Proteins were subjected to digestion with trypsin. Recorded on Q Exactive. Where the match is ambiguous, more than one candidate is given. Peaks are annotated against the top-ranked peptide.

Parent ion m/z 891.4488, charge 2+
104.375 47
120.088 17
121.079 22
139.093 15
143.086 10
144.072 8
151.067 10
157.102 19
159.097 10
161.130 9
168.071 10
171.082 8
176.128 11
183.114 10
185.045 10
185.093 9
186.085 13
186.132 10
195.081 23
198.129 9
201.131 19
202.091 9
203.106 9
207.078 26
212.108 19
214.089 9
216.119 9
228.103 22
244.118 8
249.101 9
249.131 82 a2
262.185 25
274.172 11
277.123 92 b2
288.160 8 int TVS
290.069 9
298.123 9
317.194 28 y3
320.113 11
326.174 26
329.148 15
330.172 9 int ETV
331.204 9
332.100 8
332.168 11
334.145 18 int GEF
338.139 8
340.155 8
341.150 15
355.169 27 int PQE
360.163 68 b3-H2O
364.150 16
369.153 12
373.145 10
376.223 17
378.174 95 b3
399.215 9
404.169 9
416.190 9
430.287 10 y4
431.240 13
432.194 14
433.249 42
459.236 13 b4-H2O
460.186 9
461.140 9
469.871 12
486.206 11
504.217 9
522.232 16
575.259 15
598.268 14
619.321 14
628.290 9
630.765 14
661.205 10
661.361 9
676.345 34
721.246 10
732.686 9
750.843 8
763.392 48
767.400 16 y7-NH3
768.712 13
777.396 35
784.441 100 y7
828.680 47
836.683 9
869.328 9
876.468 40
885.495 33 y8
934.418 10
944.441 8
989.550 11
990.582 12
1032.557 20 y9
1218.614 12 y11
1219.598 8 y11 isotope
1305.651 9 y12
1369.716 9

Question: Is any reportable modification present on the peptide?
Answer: The answer is no.

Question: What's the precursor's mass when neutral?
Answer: It is 1780.883 Da, since (m/z − 1.00728) × 2 gives that value.

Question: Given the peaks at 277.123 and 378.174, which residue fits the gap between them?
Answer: With a residue mass of 101.048, threonine (T) matches the gap of 101.051.

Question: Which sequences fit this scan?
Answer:
1. FETVSGEFTPQEIAAR | 99%

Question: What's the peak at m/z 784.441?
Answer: The signal at m/z 784.441 is annotated y7: the last 7 residues (PQEIAAR), charge 1+.